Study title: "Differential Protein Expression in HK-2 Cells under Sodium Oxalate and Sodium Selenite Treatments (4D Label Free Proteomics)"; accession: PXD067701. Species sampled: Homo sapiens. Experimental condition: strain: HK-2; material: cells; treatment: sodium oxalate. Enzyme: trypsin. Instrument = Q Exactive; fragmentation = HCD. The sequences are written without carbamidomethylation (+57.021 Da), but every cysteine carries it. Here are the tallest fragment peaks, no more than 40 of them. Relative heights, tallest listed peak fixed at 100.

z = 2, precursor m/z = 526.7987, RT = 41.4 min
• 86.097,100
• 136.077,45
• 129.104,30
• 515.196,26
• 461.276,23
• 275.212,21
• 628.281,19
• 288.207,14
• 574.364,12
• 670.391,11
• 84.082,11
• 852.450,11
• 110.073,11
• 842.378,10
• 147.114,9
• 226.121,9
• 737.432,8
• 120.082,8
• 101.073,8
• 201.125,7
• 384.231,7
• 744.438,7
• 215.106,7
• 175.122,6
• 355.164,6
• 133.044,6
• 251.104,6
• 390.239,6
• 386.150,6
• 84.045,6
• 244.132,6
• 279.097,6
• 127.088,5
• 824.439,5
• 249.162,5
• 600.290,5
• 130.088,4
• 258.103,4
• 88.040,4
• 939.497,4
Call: LSDYKSALR
Confidence in the match: 99%
Also possible: none
Modifications: none
Elemental formula: C46H77N13O15
Explained intensity: 46%
Protein: PH-interacting protein (PHIP, Q8WWQ0)
Protein positions: 1422-1430
Taxon: Homo sapiens
Neutral mass: 1051.583 Da
Cleavage: one end was not made by the enzyme
Identified fragments: 86.097 (L/I immonium), 136.077 (Y immonium), 288.207 (y2), 574.364 (y5), 84.082 (K-NH3 immonium), 852.450 (y7), 737.432 (y6), 201.125 (b2), 175.122 (y1), 251.104 (int(DY-CO)), 279.097 (int(DY)), 88.040 (D immonium), 939.497 (y8)